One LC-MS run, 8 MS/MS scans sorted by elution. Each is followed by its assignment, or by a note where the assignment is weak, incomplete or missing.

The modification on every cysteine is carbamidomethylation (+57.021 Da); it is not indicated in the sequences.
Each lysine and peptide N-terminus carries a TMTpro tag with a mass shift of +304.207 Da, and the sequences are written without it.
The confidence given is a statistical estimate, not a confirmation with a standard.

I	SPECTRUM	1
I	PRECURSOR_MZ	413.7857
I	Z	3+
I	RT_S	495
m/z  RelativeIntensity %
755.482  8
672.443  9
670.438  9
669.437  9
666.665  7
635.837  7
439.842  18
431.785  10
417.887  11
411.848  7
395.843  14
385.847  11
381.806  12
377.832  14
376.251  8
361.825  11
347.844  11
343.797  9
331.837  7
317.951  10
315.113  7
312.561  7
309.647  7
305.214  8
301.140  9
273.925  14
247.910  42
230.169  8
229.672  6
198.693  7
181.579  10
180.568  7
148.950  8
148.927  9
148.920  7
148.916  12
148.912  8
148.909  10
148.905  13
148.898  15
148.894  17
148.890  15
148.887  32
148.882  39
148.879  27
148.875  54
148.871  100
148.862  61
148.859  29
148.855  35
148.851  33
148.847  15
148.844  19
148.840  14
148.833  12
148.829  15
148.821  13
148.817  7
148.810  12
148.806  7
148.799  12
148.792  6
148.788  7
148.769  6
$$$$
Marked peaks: nothing assigned
Proposed sequence: unknown

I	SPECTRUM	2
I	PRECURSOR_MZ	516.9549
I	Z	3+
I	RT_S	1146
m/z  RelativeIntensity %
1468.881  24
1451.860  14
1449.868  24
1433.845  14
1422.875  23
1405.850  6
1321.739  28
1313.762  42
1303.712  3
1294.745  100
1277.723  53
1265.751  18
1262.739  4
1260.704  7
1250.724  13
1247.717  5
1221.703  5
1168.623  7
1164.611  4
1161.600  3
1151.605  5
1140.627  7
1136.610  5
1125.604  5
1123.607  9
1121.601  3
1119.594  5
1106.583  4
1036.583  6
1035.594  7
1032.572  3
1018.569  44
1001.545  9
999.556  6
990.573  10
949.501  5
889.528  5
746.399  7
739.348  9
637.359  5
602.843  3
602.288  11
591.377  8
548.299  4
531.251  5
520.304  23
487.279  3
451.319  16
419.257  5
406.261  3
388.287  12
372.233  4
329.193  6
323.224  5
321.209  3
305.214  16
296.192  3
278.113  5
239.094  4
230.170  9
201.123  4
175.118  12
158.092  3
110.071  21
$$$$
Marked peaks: nothing assigned
Proposed sequence: no confident match

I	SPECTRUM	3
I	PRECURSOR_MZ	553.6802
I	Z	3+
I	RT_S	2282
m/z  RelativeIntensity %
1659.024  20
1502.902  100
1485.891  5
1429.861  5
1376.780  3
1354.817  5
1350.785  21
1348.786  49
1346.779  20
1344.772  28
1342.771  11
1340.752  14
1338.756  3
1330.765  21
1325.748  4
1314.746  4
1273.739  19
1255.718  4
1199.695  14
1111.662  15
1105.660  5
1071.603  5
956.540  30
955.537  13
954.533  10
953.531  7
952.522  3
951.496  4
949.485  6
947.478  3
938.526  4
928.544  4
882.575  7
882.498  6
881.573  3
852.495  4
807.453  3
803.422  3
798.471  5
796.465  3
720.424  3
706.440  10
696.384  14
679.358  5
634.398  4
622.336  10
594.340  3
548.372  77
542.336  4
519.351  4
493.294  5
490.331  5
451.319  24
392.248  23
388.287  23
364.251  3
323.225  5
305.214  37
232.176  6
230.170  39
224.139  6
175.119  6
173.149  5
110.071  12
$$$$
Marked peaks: nothing assigned
Proposed sequence: no peptide assigned

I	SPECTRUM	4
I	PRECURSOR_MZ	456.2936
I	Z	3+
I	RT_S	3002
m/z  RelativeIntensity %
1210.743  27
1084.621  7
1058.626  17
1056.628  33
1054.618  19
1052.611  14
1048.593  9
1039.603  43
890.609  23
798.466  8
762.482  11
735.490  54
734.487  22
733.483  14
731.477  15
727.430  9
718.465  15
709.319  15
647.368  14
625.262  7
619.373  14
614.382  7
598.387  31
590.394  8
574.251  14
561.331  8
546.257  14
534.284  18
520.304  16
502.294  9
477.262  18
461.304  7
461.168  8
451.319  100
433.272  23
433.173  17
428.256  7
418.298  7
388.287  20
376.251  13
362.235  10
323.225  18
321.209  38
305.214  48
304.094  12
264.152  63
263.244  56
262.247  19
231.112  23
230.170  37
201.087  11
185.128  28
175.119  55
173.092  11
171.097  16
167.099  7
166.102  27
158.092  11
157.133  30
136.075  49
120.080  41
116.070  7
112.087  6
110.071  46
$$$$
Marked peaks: 451.319 (y1), 890.609 (y5), 362.235 (b1), 477.262 (b2), 647.368 (b4), 619.373 (a4), 112.087 (imm R-NH3), 305.214 (cleaved tag)
Proposed sequence: GDLGRLK
Certainty: unlikely

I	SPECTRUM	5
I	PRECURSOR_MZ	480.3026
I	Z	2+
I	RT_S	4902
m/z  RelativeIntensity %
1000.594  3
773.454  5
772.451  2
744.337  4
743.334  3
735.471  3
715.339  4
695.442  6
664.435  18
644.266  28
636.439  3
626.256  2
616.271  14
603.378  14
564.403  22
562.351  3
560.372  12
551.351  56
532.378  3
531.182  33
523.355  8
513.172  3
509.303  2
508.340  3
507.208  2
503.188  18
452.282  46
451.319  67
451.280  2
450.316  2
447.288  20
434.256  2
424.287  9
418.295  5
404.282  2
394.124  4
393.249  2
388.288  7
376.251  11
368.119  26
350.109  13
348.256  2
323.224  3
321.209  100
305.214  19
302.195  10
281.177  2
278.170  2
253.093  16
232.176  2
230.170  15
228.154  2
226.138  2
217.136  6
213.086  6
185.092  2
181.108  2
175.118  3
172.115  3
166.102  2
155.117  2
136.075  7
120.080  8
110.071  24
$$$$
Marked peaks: nothing assigned
Proposed sequence: unknown

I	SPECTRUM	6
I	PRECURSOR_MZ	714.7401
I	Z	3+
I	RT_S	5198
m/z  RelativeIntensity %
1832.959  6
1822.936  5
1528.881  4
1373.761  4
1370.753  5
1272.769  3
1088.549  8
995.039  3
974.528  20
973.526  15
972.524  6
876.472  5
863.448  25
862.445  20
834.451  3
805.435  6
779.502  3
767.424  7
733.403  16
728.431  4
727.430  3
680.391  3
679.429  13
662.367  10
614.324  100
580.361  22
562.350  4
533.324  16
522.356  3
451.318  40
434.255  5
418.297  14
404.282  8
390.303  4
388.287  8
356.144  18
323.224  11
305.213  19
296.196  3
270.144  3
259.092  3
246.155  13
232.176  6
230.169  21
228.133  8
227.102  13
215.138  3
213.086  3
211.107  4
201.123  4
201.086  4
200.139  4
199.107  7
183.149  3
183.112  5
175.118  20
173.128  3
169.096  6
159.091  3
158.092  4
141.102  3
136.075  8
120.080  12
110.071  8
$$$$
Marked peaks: 175.118 (y1), 246.155 (y2), 614.324 (y6), 418.297 (b1), 533.324 (b2), 680.391 (b3), 767.424 (b4), 1528.881 (b8), 158.092 (y1-NH3), 390.303 (a1), 120.080 (imm F), 305.213 (cleaved tag)
Proposed sequence: LDFSITKDPAAEAR
Certainty: probable
Calculated mass: 2141.1978 Da
Error: +0.3 ppm
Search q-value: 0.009
Protein match: Dolichyl-diphosphooligosaccharide--protein glycosyltransferase subunit 1 (Rpn1, Q91YQ5)
Likely co-fragmented peptide: VEEAEPEEFVVEK/3 at m/z 714.72, with 451.318 (y1), 580.361 (y2), 662.367 (b3), 679.429 (y3), 733.403 (b4), 862.445 (b5)

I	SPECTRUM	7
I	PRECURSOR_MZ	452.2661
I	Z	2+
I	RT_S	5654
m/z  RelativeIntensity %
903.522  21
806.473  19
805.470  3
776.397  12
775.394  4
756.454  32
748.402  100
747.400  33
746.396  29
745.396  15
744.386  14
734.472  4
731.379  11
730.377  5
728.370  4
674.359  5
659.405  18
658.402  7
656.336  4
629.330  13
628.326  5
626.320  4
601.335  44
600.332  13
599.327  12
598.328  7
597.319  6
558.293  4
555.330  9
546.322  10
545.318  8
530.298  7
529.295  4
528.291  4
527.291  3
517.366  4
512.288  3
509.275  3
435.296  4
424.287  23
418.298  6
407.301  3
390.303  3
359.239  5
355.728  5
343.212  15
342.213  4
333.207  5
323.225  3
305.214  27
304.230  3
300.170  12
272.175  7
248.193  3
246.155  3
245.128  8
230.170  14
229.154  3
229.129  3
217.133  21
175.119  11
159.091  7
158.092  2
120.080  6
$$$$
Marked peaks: nothing assigned
Proposed sequence: no reliable match

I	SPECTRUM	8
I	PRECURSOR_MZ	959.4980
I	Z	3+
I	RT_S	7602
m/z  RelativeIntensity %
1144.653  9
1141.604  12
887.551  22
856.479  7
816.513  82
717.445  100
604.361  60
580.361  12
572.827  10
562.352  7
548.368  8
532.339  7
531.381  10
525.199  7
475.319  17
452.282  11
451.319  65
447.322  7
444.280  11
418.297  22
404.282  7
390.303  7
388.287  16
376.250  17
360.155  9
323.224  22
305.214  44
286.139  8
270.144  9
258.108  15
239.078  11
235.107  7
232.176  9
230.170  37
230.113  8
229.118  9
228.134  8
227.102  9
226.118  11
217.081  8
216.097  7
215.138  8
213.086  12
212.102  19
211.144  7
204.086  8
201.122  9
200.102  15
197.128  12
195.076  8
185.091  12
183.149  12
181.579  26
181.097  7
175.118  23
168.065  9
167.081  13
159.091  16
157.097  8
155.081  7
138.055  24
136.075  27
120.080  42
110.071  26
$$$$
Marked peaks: 451.319 (y1), 580.361 (y2), 856.479 (y4), 1141.604 (y7), 376.250 (b1), 475.319 (b2), 604.361 (b3), 717.445 (b4), 816.513 (b5), 887.551 (b6), 1144.653 (b8), 562.352 (y2-H2O), 447.322 (a2), 157.097 (internal-PS-CO), 167.081 (internal-PS-H2O), 183.149 (internal-LP-CO), 185.091 (internal-PS), 200.102 (internal-AQ), 201.122 (internal-VE-CO), 211.144 (internal-LP), 217.081 (internal-TD), 229.118 (internal-VE), 230.113 (internal-QE-CO), 258.108 (internal-QE), 286.139 (internal-PST), 120.080 (imm F), 305.214 (cleaved tag)
Proposed sequence: AVEIVAQEMMTDLPSTFEEK
Certainty: probable
Calculated mass: 2875.4844 Da
Error: -4.3 ppm
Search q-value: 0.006
Protein match: Sterol carrier protein 2 (Scp2, P32020)

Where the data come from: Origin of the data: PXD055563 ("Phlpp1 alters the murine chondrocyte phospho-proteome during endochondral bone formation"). Species: Mus musculus. Sample details: material: chondrocytes; extract: total protein (unenriched); fraction: 11. Protease: trypsin. Recorded on Orbitrap Fusion Lumos.